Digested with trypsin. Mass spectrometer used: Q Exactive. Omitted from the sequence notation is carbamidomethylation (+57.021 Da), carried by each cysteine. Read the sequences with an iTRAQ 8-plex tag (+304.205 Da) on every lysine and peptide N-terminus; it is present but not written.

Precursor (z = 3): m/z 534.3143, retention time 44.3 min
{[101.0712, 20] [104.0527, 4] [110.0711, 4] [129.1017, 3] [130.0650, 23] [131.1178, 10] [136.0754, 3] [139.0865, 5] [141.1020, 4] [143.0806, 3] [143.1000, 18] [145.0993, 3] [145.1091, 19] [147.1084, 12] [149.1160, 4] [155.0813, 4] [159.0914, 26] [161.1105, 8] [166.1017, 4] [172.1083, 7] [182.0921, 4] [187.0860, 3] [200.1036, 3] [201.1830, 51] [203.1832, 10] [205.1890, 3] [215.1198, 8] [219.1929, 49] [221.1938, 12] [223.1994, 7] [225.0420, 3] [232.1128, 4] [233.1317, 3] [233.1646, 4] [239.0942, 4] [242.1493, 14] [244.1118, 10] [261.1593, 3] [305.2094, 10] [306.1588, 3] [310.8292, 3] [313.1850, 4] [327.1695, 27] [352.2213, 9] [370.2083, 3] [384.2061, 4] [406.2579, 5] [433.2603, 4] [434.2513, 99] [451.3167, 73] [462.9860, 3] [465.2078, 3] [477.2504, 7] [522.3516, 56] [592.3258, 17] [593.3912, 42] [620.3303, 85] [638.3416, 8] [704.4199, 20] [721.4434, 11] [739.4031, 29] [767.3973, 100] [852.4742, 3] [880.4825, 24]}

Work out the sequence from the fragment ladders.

Precursor m/z 534.3143 at 3+ works out to 1599.921 Da neutral mass.

Starting from water plus a proton (19.018), the y series reads from the C-terminus:
y1 451.3167: +432.2989 = K(+304.21)
y2 522.3516: +71.0349 = A
y3 593.3912: +71.0396 = A
y4 721.4434: +128.0522 = Q
The gap from the last y ion to the whole peptide (MH+) is 879.48, which corresponds to unidentified residues

Series: b; read from: N-terminus; start: a proton (1.007):
b1 434.2513: +433.2440 = E with the terminal +304.21
b2 620.3303: +186.0790 = W
b3 767.3973: +147.0670 = F
b4 880.4825: +113.0852 = L/I

The matching sequence is EWFLQAAK, which has a calculated mass of 1599.923 Da. These steps cannot tell L from I.

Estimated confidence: 0.99
Peak labels: 451.3167 -> y1 +K | 522.3516 -> y2 +A | 593.3912 -> y3 +A | 721.4434 -> y4 +Q | 434.2513 -> b1 +E | 620.3303 -> b2 +W | 767.3973 -> b3 +F | 880.4825 -> b4 +L | 704.4199 -> y4-17 | 406.2579 -> a1 | 739.4031 -> a3 | 143.0806 -> internal AA | 172.1083 -> internal QA-28 | 200.1036 -> internal QA | 233.1646 -> internal FL-28 | 242.1493 -> internal LQ | 261.1593 -> internal FL | 313.1850 -> internal LQA | 101.0712 -> immonium Q | 159.0914 -> immonium W | 305.2094 -> intact tag